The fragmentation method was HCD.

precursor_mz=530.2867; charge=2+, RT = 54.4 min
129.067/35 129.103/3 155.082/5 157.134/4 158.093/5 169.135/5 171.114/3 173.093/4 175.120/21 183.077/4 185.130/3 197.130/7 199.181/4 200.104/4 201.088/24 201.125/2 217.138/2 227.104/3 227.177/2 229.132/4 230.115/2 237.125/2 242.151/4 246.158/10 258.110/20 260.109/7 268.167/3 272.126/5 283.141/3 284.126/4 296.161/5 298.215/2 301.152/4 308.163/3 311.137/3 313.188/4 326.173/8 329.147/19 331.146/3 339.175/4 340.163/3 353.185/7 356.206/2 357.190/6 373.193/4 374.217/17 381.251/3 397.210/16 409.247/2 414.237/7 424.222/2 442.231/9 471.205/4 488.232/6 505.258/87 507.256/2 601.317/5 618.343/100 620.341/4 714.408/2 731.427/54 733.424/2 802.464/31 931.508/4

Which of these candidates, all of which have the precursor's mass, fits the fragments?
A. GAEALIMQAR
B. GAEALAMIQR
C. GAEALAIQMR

The answer is GAEALIMQAR, option A. Matched b and y fragment ions: 12 for A, 9 for B and 9 for C.

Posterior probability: 99%
Annotation: 618.343 (y5) | 505.258 (y4) | 731.427 (y6) | 129.067 (b2) | 802.464 (y7) | 201.088 (internal-AE) | 175.120 (y1) | 258.110 (b3) | 329.147 (b4) | 374.217 (y3) | 246.158 (y2) | 442.231 (b5) | 414.237 (a5) | 260.109 (internal-MQ) | 488.232 (y4-17) | 357.190 (y3-17) | 272.126 (internal-AEA) | 158.093 (y1-17) | 601.317 (y5-17) | 157.134 (internal-AL-28) | 373.193 (internal-IMQ) | 173.093 (internal-AE-28) | 199.181 (internal-LI-28) | 183.077 (internal-AE-18) | 200.104 (internal-QA) | 931.508 (y8) | 229.132 (y2-17) | 301.152 (a4) | 185.130 (internal-AL) | 311.137 (b4-18) | 331.146 (internal-MQA) | 356.206 (y3-18) | 714.408 (y6-17) | 298.215 (internal-ALI) | 230.115 (a3) | 424.222 (b5-18) | 227.177 (internal-LI)